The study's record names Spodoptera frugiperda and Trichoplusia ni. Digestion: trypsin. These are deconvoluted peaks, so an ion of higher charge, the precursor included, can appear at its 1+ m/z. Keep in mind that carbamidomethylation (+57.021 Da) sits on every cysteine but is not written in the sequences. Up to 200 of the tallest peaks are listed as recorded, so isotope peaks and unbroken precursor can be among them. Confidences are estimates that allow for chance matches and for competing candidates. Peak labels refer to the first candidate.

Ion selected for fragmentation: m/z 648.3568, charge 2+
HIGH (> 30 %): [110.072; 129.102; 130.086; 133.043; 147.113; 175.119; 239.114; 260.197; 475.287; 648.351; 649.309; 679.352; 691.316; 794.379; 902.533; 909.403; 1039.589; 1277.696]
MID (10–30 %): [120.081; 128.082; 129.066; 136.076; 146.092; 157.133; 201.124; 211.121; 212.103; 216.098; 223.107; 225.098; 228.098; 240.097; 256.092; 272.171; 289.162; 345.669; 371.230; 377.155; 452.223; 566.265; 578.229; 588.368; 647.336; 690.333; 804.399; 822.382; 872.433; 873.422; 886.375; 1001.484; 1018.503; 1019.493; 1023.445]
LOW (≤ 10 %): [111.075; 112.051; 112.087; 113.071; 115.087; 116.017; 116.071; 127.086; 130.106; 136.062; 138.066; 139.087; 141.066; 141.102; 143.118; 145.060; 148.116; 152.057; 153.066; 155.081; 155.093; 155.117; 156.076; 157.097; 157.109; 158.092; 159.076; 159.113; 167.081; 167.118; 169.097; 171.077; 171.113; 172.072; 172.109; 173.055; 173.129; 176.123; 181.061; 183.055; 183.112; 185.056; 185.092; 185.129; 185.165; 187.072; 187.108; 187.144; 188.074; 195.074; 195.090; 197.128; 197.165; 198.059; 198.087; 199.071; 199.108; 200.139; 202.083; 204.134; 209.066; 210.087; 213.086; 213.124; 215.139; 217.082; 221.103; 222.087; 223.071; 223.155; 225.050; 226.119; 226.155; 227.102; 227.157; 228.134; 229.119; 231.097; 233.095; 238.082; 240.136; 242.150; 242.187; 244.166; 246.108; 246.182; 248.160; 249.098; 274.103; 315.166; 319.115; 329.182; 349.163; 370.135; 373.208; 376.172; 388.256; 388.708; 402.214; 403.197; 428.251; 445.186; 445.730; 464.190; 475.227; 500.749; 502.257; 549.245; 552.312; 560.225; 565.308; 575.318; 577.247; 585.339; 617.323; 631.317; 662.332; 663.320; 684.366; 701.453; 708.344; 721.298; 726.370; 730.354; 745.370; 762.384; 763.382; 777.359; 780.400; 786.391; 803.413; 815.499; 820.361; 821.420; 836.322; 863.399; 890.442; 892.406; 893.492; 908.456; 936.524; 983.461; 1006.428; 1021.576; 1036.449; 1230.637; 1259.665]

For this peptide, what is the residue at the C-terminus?
It is lysine (K).

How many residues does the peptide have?
The peptide is 11 residues long.

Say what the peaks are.
147.113,y1+ +K
260.197,y2+ +I
388.256,y3+ +Q
475.287,y4+ +S
588.368,y5+ +I
701.453,y6+ +L
815.499,y7+ +N
902.533,y8+ +S
1039.589,y9+ +H
708.344,b6+
821.420,b7+ +I
908.456,b8+ +S
129.102,y1-H2O+
130.086,y1-NH3+
242.187,y2-H2O+
371.230,y3-NH3+
1021.576,y9-H2O+
575.318,y10-H2O++
239.114,b2-H2O+
240.097,b2-NH3+
376.172,b3-H2O+
377.155,b3-NH3+
464.190,b4-NH3+
577.247,b5-H2O+
578.229,b5-NH3+
690.333,b6-H2O+
691.316,b6-NH3+
345.669,b6-H2O++
803.413,b7-H2O+
804.399,b7-NH3+
402.214,b7-H2O++
890.442,b8-H2O+
445.730,b8-H2O++
1018.503,b9-H2O+
1019.493,b9-NH3+
173.129,int. IS-CO
183.112,int. IS-H2O
198.087,int. SQ-H2O
200.139,int. NL-CO
201.124,int. IS
202.083,int. SN
216.098,int. SQ
225.098,int. HS
228.134,int. NL
242.150,int. QI
315.166,int. SNL
329.182,int. ISQ
428.251,int. SNLI
452.223,int. HSNL
110.072,H immonium
111.075,H immonium M+1
130.106,y1-H2O+ M+1
148.116,y1+ M+1

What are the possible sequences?
QQHSNLISQIK (prob. 0.99)

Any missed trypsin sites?
None were missed.

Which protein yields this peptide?
Alpha-(1,6)-fucosyltransferase isoform X1 (LOC118267390, A0A9R0DN98, Spodoptera frugiperda), residues 76 to 86; it is shared, with other genes numbering 2.